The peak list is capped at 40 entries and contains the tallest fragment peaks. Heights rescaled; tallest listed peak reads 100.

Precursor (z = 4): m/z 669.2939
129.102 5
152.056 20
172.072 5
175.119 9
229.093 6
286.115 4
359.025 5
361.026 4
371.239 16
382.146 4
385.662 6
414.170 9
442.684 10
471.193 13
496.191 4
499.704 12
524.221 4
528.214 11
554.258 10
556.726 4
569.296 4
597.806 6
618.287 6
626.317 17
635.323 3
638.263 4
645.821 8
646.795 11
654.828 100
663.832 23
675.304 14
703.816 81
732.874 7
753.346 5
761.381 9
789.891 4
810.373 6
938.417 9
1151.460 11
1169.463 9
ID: AAGGGGGGGGGGGGGGGGGGVGGGGAGGGAGGGRS[+79.9663]PVR (prob. 90%)
PTMs: phosphorylation on S35
Calculated monoisotopic mass: 2673.1502 Da
Precursor error: -1.4 ppm
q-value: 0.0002
Protein match: Short stature homeobox protein 2 (SHOX2, O60902)
Organism: Homo sapiens
Observed mass: 2673.146 Da
Residues the ladder does not order: A1-G18, G25-A26, G27-S35, P36-V37
Assigned peaks:
m/z 172.072: internal GGG
m/z 175.119: y1
m/z 229.093: internal GGGG
m/z 371.239: y3
m/z 524.221: b9-H2O
m/z 554.258: y12²⁺
m/z 569.296: y14-H3PO4²⁺
m/z 597.806: y15-H3PO4²⁺
m/z 618.287: y14²⁺
m/z 626.317: y16-H3PO4²⁺
m/z 638.263: b11-H2O
m/z 646.795: y15²⁺
m/z 654.828: y17-H3PO4²⁺
m/z 675.304: y16²⁺
m/z 703.816: y17²⁺
m/z 732.874: y19-H3PO4²⁺
m/z 753.346: y18²⁺
m/z 761.381: y20-H3PO4²⁺
m/z 789.891: y21-H3PO4²⁺
m/z 810.373: y20²⁺
m/z 1151.460: b20-H2O
m/z 1169.463: b20

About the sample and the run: Source organism: Homo sapiens. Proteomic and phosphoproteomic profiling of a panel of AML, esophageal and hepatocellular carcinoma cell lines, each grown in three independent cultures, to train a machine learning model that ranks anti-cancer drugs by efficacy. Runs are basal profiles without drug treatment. The sample was digested using trypsin. For these measurements the instrument was Q Exactive Plus.